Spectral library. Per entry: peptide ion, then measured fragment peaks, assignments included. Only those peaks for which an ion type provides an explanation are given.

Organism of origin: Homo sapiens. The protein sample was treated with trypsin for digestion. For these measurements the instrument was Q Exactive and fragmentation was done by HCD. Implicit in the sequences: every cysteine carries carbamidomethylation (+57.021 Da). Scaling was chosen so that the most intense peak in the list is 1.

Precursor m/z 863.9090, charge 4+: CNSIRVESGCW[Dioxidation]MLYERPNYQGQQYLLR
133.043 <0.26> [a1] 136.076 <0.38> [imm Y]
159.092 <0.13> [imm W] 175.119 <0.28> [y1]
258.054 <0.08> [b2-NH3] 275.081 <0.18> [b2]
288.203 <0.08> [y2] 344.102 <0.04> [b3-H2O]
401.290 <0.05> [y3] 449.213 <0.06> [internal YER]
564.355 <0.11> [y4] 631.296 <0.07> [b5]
691.280 <0.17> [b11^2] 692.412 <0.12> [y5]
768.409 <0.09> [y12^2] 824.423 <0.07> [y13-NH3^2]
832.931 <0.26> [y13^2] 842.389 <0.06> [b7-NH3]
859.410 <0.25> [b7] 859.653 <0.08> [prec-NH3^4]
877.487 <0.27> [y7] 905.952 <0.06> [y14-NH3^2]
906.450 <0.10> [y14-NH3^2 13C] 914.461 <1.00> [y14^2]
946.440 <0.12> [b8] 962.495 <0.09> [y15-NH3^2]
971.003 <0.75> [y15^2] 993.473 <0.11> [y23^3]
1003.466 <0.16> [b9] 1036.526 <0.45> [y16^2]
1060.181 <0.24> [y25^3] 1098.189 <0.04> [y26^3]
1098.529 <0.09> [y26^3 13C] 1137.050 <0.08> [y17-NH3^2]
1137.546 <0.15> [y17-NH3^2 13C] 1145.563 <0.14> [y17^2]
1163.493 <0.14> [b10] 1225.562 <0.08> [y18^2]
1288.579 <0.04> [b20^2] 1353.595 <0.04> [y21-NH3^2]
1379.697 <0.12> [y11] 1381.559 <0.13> [b11]
Certainty: highly likely